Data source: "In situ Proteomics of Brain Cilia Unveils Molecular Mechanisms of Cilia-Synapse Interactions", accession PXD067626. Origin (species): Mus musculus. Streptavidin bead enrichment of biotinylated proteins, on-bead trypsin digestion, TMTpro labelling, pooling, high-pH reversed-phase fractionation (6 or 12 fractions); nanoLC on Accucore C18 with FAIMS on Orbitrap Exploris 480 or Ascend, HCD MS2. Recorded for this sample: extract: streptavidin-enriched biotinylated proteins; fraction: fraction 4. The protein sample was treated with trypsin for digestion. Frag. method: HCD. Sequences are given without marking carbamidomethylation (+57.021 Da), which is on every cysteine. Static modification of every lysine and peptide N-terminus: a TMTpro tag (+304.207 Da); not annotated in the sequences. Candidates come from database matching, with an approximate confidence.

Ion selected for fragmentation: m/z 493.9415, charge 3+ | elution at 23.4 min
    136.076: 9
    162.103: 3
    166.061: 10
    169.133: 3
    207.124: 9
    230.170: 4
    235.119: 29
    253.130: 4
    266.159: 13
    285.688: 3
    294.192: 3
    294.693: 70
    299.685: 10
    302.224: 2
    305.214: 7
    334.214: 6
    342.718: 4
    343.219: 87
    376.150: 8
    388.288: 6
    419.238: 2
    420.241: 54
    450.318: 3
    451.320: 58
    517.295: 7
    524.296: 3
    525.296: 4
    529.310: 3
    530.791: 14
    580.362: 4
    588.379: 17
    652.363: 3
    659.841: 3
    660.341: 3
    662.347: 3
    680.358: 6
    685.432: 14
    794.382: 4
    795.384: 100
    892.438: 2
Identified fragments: 451.320 is y1 +K, 588.379 is y2 +H, 294.693 is y2²⁺, 685.432 is y3 +P, 343.219 is y3²⁺, 530.791 is y6²⁺ +PYD, 420.241 is b1 +D, 517.295 is b2 +P, 680.358 is b3 +Y, 795.384 is b4 +D, 892.438 is b5 +P, 662.347 is b3-H2O, 652.363 is a3, 207.124 is PH-CO internal, 235.119 is PH internal, 376.150 is PYD internal, 136.076 is immonium Y, 305.214 is intact tag
Rank 1: DPYDPHK
Match confidence: 0.99
Mods: only the fixed ones; Calculated mass: 1478.8015 Da; Intensity explained: 83%; Bond coverage: 6 of 6; Protein match: Interferon regulatory factor 3 (Irf3, P70671); Position in protein: 99-105; Precursor neutral mass: 1478.803 Da; Order not fixed by the main ion series: none